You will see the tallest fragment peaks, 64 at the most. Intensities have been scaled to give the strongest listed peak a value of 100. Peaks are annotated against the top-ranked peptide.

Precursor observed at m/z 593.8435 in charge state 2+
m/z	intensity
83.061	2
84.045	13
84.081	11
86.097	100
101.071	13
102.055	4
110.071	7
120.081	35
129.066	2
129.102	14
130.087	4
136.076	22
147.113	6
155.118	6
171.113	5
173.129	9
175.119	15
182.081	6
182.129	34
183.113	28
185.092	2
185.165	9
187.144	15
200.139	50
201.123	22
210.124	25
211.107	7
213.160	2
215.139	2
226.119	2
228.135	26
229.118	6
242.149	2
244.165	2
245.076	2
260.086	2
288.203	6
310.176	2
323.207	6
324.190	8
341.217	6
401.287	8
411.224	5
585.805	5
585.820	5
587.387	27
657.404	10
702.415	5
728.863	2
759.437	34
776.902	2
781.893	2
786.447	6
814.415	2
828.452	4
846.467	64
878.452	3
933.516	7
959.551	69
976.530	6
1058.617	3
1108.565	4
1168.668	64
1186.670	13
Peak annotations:
86.097	immonium L/I
959.551	y9
846.467	y8
200.139	a2
759.437	y7
183.113	internal LS-H2O
587.387	y5
228.135	b2
210.124	b2-H2O
201.123	internal LS
175.119	y1
84.045	immonium Q-NH3
101.071	a1
173.129	internal LS-CO
185.165	internal VL-CO
324.190	b3-NH3
401.287	y3
211.107	b2-NH3
288.203	y2
341.217	b3
323.207	b3-H2O
702.415	y6
411.224	b4-NH3
828.452	y8-H2O
1058.617	y10
213.160	internal VL
260.086	internal SGD
Proposed sequence: QVLSGDSVIIR
How sure: 0.99
Mods: none
Chemical formula: C51H91N15O17
Intensity explained: 64%
From protein: Staphylococcal nuclease domain-containing protein 1 (NEMVEDRAFT_v1g183195, A7RXU0)
Protein positions: 15-25
Organism: Nematostella vectensis

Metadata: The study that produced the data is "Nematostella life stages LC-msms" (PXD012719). Taxon: Nematostella vectensis. For digestion, trypsin was used. The spectra were recorded on Q Exactive. The peak lists were processed by MaxQuant, which moves fragments of known charge to their 1+ m/z.